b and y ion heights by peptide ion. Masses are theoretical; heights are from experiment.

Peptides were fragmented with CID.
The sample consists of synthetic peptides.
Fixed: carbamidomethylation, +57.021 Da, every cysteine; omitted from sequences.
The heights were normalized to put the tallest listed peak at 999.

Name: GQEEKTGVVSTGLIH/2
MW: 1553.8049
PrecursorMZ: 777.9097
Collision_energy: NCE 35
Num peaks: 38
269.161 113 y2
315.130 72 b3
363.711 21 y7++
382.245 51 y3
413.245 21 y8++
415.206 31 b8++
439.266 124 y4
444.173 155 b4
464.740 21 b9++
492.280 62 y10++
508.256 31 b10++
540.314 175 y5
556.327 155 y11++
558.780 21 b11++
572.267 196 b5
587.291 51 b12++
620.848 216 y12++
627.346 649 y6
643.833 82 b13++
673.315 319 b6
685.370 350 y13++
700.375 216 b14++
726.414 711 y7
730.337 185 b7
749.399 639 y14++
825.483 165 y8
829.405 494 b8
882.504 556 y9
928.473 587 b9
983.552 741 y10
1015.505 155 b10
1111.647 319 y11
1116.553 103 b11
1173.575 134 b12
1240.690 124 y12
1286.659 350 b13
1369.732 62 y13
1399.743 999 b14

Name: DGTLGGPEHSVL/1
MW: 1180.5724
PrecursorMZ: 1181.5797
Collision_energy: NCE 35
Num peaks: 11
455.261 90 y4
681.357 130 y6
727.326 30 b8
738.378 140 y7
795.400 280 y8
864.385 639 b9
908.484 140 y9
951.417 689 b10
1009.531 80 y10
1050.485 999 b11
1066.553 919 y11

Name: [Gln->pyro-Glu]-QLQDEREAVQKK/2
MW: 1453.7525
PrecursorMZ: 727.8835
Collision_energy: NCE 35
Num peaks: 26
225.123 10 b2
275.208 90 y2
353.182 70 b3
403.266 50 y3
429.761 140 y7++
441.701 20 b7++
468.209 60 b4
477.220 20 b8++
494.283 829 y8++
502.335 50 y4
526.754 10 b9++
551.796 60 y9++
573.372 90 y5
597.251 20 b5
615.826 30 y10++
654.831 40 b11++
702.414 50 y6
753.353 70 b6
858.516 90 y7
882.395 180 b7
953.432 370 b8
987.558 30 y8
1052.501 929 b9
1102.585 30 y9
1180.559 999 b10
1308.654 500 b11

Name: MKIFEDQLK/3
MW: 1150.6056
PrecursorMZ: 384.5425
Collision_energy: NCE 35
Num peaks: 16
130.575 20 b2++
147.113 30 y1
252.145 20 y4++
260.197 40 y2
316.666 20 y5++
325.173 50 b5++
373.227 50 b3
388.255 10 y3
390.200 10 y6++
446.715 60 b7++
503.282 190 y4
510.790 999 y8++
520.295 40 b4
632.325 50 y5
779.393 20 y6
892.477 20 y7

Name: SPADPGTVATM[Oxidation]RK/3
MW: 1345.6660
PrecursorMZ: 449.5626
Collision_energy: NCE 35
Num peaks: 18
185.092 100 b2
256.129 55 b3
303.214 11 y2
311.671 22 y5++
361.205 11 y6++
371.156 189 b4
411.729 44 y7++
440.239 155 y8++
468.209 11 b5
488.766 544 y9++
546.279 200 y10++
551.297 44 y4
581.798 999 y11++
600.788 22 b12++
622.334 33 y5
626.278 22 b7
630.324 111 y12++
725.346 11 b8

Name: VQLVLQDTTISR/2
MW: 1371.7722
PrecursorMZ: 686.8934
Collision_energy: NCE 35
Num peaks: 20
228.134 209 b2
262.151 116 y2
341.218 325 b3
375.235 70 y3
440.287 232 b4
476.283 116 y4
553.371 209 b5
573.330 139 y10++
577.330 163 y5
637.359 116 y11++
692.357 139 y6
796.456 70 b7
820.416 558 y7
897.504 93 b8
933.500 999 y8
998.552 46 b9
1032.568 488 y9
1111.636 70 b10
1145.652 604 y10
1198.668 46 b11

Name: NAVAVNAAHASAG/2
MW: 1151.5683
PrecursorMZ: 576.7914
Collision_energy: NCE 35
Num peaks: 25
186.087 70 b2
257.124 90 y6++
285.156 490 b3
305.146 60 y4
356.193 220 b4
399.199 30 y9++
424.722 40 b9++
442.204 160 y5
455.261 230 b5
484.251 220 y11++
503.757 60 b11++
513.242 320 y6
519.770 80 y12++
539.275 80 b12++
569.304 180 b6
584.279 30 y7
640.341 110 b7
698.322 400 y8
711.378 140 b8
797.390 420 y9
848.437 240 b9
868.427 999 y10
919.474 10 b10
967.496 300 y11
1038.533 20 y12

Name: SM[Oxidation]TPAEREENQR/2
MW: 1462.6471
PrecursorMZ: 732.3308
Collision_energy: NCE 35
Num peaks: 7
416.207 500 y6++
417.220 999 y3
546.263 500 y4
564.773 500 y9++
615.297 500 y10++
831.407 500 y6
1047.441 500 b9

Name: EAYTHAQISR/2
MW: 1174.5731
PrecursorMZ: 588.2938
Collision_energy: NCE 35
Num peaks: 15
262.151 214 y2
356.198 428 y6++
375.235 214 y3
406.722 428 y7++
488.254 999 y8++
503.294 428 y4
523.773 500 y9++
574.331 999 y5
602.257 71 b5
673.294 143 b6
711.390 714 y6
801.353 71 b7
812.437 428 y7
914.437 143 b8
975.501 71 y8

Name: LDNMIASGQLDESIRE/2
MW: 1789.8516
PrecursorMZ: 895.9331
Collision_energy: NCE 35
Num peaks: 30
304.162 90 y2
343.161 50 b3
417.246 50 y3
474.202 90 b4
504.278 180 y4
523.759 10 y9++
587.286 170 b5
633.320 180 y5
658.323 110 b6
659.336 40 y12++
724.856 20 y13++
745.355 80 b7
748.347 330 y6
781.878 120 y14++
802.376 50 b8
822.406 370 b15++
839.391 50 y15++
861.431 230 y7
930.435 80 b9
989.490 120 y8
1043.519 120 b10
1046.511 430 y9
1133.543 629 y10
1158.546 100 b11
1204.580 999 y11
1287.589 120 b12
1317.664 190 y12
1374.621 40 b13
1448.705 30 y13
1487.705 90 b14

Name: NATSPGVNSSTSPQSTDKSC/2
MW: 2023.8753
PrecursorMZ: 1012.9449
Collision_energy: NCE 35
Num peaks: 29
394.175 30 y3
509.202 30 y4
610.250 50 y5
627.310 30 b7
697.282 90 y6
741.353 20 b8
825.341 10 y7
826.365 999 y16++
828.385 30 b9
869.881 410 y17++
880.408 20 b18++
915.417 30 b10
920.405 140 y18++
922.393 260 y8
923.924 100 b19++
955.923 50 y19++
1103.496 40 b12
1110.473 50 y10
1197.505 50 y11
1284.537 80 y12
1328.608 40 b14
1398.580 160 y13
1415.640 10 b15
1497.649 10 y14
1516.687 10 b16
1554.670 20 y15
1631.714 10 b17
1651.723 170 y16
1738.755 50 y17

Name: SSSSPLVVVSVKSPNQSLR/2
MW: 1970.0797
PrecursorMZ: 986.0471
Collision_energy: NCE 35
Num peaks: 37
349.135 30 b4
375.235 30 y3
503.294 40 y4
514.796 20 y9++
558.312 30 y10++
559.272 20 b6
607.846 20 y11++
617.337 30 y5
629.356 40 b13++
657.380 50 y12++
658.341 80 b7
706.915 50 y13++
714.389 460 y6
734.904 40 b15++
757.409 110 b8
763.457 30 y14++
798.933 50 b16++
801.421 999 y7
811.983 330 y15++
842.449 10 b17++
855.499 100 y16++
856.477 100 b9
898.991 60 b18++
929.516 699 y8
942.531 190 y18++
943.509 100 b10
1028.585 240 y9
1042.578 40 b11
1115.617 799 y10
1170.673 50 b12
1214.685 679 y11
1257.705 190 b13
1313.754 629 y12
1354.758 10 b14
1412.822 130 y13
1622.959 40 y15
1796.975 30 b18